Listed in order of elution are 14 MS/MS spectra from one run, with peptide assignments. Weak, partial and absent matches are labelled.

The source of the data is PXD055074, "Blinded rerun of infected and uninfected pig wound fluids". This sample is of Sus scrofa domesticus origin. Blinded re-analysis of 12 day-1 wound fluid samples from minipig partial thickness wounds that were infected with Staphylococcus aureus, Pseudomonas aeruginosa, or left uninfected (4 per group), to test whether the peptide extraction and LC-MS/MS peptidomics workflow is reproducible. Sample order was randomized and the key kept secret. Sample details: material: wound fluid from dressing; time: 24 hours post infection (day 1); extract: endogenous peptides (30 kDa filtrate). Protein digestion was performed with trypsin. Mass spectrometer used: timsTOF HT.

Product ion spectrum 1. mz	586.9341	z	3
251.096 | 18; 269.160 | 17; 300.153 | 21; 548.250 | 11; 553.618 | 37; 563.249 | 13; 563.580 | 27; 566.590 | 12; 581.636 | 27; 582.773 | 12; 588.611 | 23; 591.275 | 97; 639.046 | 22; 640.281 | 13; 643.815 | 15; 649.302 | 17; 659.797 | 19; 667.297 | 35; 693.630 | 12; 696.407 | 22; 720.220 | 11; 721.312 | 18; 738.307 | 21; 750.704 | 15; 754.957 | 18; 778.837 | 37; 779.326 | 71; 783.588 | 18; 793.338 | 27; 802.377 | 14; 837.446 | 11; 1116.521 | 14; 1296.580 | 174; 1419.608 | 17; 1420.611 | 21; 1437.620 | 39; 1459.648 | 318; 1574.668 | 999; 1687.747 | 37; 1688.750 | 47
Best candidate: AIDYDEDEDGRPKVH [weak, 50%]
Matched peaks: 300.15 is b3+ | 582.77 is y10-NH3++ | 591.28 is y10++ | 640.28 is y11-NH3++ | 721.31 is y12-H2O++ | 778.84 is y13-H2O++ | 779.33 is y13-NH3++ | 802.38 is b14++ | 1296.58 is y11+ | 1459.65 is y12+ | 1574.67 is y13+ | 1687.75 is y14+ | 1688.75 is y14+ isotope

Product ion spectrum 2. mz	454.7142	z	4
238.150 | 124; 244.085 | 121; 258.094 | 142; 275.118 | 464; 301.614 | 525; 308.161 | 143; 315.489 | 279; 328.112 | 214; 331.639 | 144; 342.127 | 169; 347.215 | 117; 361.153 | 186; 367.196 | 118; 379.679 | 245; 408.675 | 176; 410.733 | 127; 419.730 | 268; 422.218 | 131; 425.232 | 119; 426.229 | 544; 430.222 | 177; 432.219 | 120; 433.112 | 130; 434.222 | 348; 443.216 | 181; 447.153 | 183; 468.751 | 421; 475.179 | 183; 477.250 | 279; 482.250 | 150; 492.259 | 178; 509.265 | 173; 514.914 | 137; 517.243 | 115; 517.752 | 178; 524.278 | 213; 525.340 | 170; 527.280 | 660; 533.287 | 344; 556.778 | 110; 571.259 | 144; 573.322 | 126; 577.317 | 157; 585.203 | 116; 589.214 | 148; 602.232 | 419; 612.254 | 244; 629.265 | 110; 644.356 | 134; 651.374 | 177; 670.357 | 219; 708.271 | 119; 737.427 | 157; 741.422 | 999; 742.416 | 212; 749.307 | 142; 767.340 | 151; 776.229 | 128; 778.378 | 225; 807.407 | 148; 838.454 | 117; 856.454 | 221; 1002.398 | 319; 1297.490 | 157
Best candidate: HHPDDFNPSVHASLDK [moderate, 70%]
Matched peaks: 301.61 is b5++ | 328.11 is internal PDD | 419.73 is y8-H2O++ | 468.75 is y9-NH3++ | 475.18 is internal PDDF | 477.25 is y9++ | 492.26 is internal PSVHA | 533.29 is y5+ | 602.23 is b5+ | 670.36 is y6+ | 749.31 is b6+ | 838.45 is y8-H2O+ | 856.45 is y8+

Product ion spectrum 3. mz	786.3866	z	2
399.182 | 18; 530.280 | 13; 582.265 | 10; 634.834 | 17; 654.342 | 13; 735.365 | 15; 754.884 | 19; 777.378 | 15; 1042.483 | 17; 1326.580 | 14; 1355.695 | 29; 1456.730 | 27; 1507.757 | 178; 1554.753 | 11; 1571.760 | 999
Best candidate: DTSLLDKM(ox)QDYVK [strong, 90%]
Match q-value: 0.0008
Matched peaks: 399.18 is b4-H2O+ | 530.28 is b5+ | 582.27 is b10++ | 634.83 is y10++ | 735.37 is y6-CH4SO+ | 777.38 is precursor-H2O++ | 1042.48 is y8+ | 1326.58 is b11+ | 1355.70 is y11+ | 1456.73 is y12+ | 1571.76 is precursor+

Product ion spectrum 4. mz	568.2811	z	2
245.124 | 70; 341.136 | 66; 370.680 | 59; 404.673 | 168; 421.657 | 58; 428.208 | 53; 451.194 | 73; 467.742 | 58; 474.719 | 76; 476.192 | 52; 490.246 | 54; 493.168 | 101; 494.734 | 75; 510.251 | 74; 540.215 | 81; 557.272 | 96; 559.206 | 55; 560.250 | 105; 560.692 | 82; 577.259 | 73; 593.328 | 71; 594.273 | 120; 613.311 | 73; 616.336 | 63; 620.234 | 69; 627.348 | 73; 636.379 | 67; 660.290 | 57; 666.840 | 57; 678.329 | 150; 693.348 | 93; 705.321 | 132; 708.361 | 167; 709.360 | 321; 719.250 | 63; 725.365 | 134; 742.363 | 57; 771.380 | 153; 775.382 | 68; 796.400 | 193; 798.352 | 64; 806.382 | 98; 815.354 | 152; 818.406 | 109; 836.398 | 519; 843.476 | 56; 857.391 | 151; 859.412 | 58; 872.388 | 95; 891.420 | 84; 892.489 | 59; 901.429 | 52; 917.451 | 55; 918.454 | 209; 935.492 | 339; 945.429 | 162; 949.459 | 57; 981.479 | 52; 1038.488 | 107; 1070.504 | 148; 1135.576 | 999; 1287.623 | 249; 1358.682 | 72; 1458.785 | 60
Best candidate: AEVQDKGEFL [moderate, 80%]
Matched peaks: 428.21 is b4+ | 593.33 is y5+ | 708.36 is y6+ | 818.41 is y7-H2O+ | 857.39 is b8+ | 918.45 is y8-NH3+ | 935.49 is y8+

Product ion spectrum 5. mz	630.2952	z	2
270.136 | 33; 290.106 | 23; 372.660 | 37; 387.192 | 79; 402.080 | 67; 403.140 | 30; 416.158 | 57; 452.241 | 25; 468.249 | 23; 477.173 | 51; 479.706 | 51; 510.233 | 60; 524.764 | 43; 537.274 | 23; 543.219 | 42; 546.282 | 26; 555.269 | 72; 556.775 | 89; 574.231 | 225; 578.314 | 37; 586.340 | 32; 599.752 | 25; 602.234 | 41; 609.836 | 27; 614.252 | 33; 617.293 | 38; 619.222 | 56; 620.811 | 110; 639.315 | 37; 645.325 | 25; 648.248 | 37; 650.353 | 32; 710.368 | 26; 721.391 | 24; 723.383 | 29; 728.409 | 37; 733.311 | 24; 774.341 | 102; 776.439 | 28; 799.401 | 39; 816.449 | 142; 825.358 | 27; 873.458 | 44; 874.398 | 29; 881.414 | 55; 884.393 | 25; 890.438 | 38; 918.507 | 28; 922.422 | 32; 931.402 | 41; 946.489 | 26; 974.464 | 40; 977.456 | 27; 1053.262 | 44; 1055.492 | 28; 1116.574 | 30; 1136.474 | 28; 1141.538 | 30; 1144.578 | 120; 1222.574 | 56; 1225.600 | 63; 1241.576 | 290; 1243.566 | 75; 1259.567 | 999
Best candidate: EGVTVSLPHSSM(ox) [moderate, 75%]; else EGVTVSLPH(ox)SSM [very weak, 15%]; else EGVTVSLP(ox)HSSM [very weak, 5%]
The fragments leave the site open.
Matched peaks, taking the likeliest candidate: 387.19 is b4+ | 468.25 is b5-H2O+ | 477.17 is y4+ | 510.23 is y5-CH4SO+ | 537.27 is y10++ | 555.27 is b6-H2O+ | 556.78 is y11-H2O++ | 574.23 is y5+ | 774.34 is y7+ | 974.46 is y9+

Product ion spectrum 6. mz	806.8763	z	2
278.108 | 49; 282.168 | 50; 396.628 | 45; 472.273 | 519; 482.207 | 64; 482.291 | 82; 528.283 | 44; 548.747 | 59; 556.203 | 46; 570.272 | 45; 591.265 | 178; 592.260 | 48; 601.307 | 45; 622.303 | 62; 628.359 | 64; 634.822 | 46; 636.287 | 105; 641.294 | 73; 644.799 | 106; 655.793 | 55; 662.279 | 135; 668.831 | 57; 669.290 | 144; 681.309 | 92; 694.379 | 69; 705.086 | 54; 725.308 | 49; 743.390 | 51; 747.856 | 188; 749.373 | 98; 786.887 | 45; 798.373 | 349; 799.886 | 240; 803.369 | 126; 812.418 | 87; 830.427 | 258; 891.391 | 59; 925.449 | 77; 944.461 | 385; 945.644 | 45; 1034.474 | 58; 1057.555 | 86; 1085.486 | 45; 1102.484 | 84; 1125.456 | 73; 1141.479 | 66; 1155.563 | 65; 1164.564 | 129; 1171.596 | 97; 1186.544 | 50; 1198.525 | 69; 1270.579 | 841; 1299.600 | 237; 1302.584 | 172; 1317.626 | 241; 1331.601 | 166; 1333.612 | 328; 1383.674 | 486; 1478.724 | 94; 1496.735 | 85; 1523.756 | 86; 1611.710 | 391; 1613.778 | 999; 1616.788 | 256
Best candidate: N(deam)YYNLNSDGVPVEK [strong, 90%]; else NYYN(deam)LNSDGVPVEK [very weak, 5%]
The fragments leave the site open.
Organism: Sus scrofa
Matched peaks, taking the likeliest candidate: 472.27 is y4+ | 556.20 is b4+ | 628.36 is y6+ | 641.29 is a5+ | 669.29 is b5+ | 743.39 is y7+ | 749.37 is y13++ | 798.37 is precursor-NH3++ | 812.42 is y8-H2O+ | 830.43 is y8+ | 944.46 is y9+ | 1057.56 is y10+ | 1141.48 is b10+ | 1171.60 is y11+ | 1317.63 is y12-NH3+

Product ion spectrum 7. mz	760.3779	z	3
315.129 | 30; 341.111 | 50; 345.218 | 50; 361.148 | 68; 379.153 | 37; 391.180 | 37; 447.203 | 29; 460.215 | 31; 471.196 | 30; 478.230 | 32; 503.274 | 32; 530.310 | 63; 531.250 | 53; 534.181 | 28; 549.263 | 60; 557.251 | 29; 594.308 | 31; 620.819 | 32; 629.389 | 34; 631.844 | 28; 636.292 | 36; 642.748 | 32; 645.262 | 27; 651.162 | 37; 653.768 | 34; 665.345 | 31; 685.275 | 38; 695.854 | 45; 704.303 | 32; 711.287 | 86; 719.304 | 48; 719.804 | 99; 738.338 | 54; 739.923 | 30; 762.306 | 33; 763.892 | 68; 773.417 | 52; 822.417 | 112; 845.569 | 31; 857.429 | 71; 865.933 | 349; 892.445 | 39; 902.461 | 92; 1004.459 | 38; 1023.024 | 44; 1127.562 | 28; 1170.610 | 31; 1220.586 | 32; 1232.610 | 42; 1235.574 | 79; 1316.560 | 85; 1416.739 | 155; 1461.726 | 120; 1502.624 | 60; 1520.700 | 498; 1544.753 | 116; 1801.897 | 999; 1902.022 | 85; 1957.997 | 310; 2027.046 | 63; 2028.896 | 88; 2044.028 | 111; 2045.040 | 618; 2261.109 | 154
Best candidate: SFSGVASVESASGEAFHVGKTPK [strong, 90%]
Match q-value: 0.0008
Matched peaks: 345.22 is y3+ | 361.15 is b4-H2O+ | 379.15 is b4+ | 460.22 is b5-H2O+ | 478.23 is b5+ | 531.25 is b6-H2O+ | 549.26 is b6+ | 620.82 is y12-NH3++ | 629.39 is y6+ | 636.29 is b7+ | 763.89 is y15-H2O++ | 822.42 is y16++ | 857.43 is y17-NH3++ | 865.93 is y17++ | 892.45 is y18-H2O++ | 1004.46 is b11-H2O+ | 1023.02 is y21++ | 1170.61 is y11+ | 1544.75 is y15+ | 1801.90 is y18+ | 1958.00 is y20+ | 2027.05 is y21-H2O+ | 2045.04 is y21+

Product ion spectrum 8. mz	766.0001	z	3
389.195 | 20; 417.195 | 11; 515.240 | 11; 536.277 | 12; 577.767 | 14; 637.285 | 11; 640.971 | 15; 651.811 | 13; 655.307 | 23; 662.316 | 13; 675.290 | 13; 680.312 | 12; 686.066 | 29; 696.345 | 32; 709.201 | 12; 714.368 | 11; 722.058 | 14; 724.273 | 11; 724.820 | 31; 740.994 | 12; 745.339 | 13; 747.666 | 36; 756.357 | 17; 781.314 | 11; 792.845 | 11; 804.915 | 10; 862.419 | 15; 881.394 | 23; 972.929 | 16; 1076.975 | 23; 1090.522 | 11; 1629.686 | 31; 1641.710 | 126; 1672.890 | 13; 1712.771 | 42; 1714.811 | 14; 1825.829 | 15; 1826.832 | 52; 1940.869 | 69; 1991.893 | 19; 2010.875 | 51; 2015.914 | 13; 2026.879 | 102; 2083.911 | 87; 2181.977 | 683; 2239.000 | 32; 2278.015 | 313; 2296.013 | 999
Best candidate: GGPGSDLAGFFHPDGPEYSSSSK [weak, 60%]
Matched peaks: 637.29 is b8-H2O+ | 655.31 is b8+ | 792.85 is y14++ | 1641.71 is y15+ | 1712.77 is y16+ | 1825.83 is y17+ | 1940.87 is y18+ | 2010.88 is y19-NH3+ | 2181.98 is y21+ | 2239.00 is y22+ | 2296.01 is precursor+

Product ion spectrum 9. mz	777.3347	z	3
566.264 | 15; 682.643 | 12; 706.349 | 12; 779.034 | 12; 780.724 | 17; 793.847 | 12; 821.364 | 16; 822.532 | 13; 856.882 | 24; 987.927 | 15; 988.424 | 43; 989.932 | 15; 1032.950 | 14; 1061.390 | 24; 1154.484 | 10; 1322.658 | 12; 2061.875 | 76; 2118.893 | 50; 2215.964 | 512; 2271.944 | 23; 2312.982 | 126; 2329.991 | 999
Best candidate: GGPGSDFAGFFHPDGPEYSSSSK [strong, 90%]
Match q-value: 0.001
Matched peaks: 821.36 is y15++ | 856.88 is y16++ | 987.93 is y18++ | 2061.88 is y19+ | 2118.89 is y20+ | 2215.96 is y21+ | 2329.99 is precursor+

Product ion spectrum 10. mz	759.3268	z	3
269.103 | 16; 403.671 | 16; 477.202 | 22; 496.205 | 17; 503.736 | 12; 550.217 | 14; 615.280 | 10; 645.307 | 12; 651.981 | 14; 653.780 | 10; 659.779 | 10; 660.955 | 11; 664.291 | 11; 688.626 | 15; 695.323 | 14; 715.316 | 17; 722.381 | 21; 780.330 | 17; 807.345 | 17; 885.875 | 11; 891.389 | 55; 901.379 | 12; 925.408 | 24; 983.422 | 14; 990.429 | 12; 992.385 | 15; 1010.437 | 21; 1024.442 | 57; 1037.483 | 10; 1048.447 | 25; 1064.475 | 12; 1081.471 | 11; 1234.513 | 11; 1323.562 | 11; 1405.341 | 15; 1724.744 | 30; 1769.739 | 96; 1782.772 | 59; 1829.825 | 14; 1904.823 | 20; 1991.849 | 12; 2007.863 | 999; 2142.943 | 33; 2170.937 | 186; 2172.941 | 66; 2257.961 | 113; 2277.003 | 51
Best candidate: THPGGPGSDFAGFFHPDGPEYS [strong, 90%]
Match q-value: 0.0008
Matched peaks: 403.67 is b9++ | 477.20 is b10++ | 496.21 is internal PDGPE | 891.39 is b18++ | 901.38 is y8+ | 1010.44 is y20-H2O++ | 1024.44 is b11+ | 1048.45 is y9+ | 1081.47 is b12+ | 1234.51 is y11-H2O+ | 1323.56 is y12+ | 1724.74 is b17+ | 2007.86 is b20+ | 2142.94 is a21+ | 2170.94 is b21+

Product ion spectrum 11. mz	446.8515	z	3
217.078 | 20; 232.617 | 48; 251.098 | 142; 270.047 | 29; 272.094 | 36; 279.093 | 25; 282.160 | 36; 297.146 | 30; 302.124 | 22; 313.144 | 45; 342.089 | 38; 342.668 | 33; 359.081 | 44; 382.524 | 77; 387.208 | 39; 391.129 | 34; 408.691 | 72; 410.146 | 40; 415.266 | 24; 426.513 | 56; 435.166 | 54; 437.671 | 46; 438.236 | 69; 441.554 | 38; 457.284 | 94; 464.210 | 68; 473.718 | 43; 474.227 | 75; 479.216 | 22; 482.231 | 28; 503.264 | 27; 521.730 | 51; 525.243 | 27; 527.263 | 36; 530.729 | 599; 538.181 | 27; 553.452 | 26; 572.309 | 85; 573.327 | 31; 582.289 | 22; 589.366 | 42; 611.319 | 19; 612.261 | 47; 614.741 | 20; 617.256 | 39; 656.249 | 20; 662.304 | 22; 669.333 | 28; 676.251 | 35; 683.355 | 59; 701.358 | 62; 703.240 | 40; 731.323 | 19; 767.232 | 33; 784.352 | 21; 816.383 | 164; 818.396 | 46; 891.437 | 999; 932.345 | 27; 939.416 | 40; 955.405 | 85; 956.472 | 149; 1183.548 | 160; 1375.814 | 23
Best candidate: DYDEDEDGRPK [very strong, 99%]
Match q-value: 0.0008
Matched peaks: 251.10 is a2+ | 279.09 is b2+ | 342.67 is y6-NH3++ | 408.69 is y7++ | 457.28 is y4+ | 464.21 is y8-H2O++ | 521.73 is y9-H2O++ | 530.73 is y9++ | 572.31 is y5+ | 612.26 is y10++ | 683.36 is y6-H2O+ | 701.36 is y6+ | 767.23 is b6+ | 816.38 is y7+

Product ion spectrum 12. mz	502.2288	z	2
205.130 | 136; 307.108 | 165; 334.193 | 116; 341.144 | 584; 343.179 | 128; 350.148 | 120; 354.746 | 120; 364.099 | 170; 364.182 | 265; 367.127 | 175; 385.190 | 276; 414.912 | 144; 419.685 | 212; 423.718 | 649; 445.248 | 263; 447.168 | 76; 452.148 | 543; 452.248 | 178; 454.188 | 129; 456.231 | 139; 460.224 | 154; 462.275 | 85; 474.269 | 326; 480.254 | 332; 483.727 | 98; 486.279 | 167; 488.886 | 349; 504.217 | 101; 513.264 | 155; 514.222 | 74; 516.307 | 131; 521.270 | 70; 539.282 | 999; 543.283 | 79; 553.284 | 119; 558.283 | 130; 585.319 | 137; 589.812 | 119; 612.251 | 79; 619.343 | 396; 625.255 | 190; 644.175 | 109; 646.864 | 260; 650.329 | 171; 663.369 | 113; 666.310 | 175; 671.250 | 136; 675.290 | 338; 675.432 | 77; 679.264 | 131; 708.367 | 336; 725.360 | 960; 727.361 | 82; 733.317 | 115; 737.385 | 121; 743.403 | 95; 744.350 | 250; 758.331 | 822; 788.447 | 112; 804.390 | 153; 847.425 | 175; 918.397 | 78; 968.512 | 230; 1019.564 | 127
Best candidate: DYWSTFKG [moderate, 80%]
Matched peaks: 447.17 is b3-H2O+ | 452.25 is y4+ | 521.27 is y5-H2O+ | 539.28 is y5+ | 725.36 is y6+

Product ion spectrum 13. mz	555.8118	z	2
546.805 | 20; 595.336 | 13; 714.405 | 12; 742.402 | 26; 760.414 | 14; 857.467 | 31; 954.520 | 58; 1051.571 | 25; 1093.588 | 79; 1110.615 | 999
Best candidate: RPPPFFPPR [strong, 90%]
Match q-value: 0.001
Matched peaks: 546.81 is precursor-H2O++ | 595.34 is b5+ | 714.41 is a6+ | 742.40 is b6+ | 760.41 is y6+ | 857.47 is y7+ | 954.52 is y8+ | 1110.62 is precursor+

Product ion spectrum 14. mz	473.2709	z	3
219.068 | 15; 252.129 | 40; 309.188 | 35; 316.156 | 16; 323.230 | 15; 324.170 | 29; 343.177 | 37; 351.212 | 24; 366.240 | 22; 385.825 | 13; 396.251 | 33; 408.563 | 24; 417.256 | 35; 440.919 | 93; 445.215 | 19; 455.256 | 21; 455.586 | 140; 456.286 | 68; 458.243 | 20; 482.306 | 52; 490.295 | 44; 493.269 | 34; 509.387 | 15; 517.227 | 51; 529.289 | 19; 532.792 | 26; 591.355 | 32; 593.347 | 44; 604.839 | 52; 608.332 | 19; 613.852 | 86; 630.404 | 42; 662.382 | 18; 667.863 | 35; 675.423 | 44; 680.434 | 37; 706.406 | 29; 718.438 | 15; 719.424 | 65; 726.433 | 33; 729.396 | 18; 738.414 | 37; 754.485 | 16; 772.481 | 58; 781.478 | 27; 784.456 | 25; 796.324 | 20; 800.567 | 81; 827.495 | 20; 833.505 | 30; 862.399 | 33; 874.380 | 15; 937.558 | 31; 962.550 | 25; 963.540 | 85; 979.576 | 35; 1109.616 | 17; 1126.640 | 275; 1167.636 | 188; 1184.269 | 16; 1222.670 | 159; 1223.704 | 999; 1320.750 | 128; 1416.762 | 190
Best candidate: PPPFFPPRLPPR [moderate, 65%]
Matched peaks: 351.21 is y3-H2O+ | 440.92 is y11+++ | 482.31 is y4+ | 490.30 is y8++ | 718.44 is y6-NH3+ | 962.55 is y8-NH3+ | 979.58 is y8+ | 1109.62 is y9-NH3+ | 1126.64 is y9+ | 1223.70 is y10+ | 1320.75 is y11+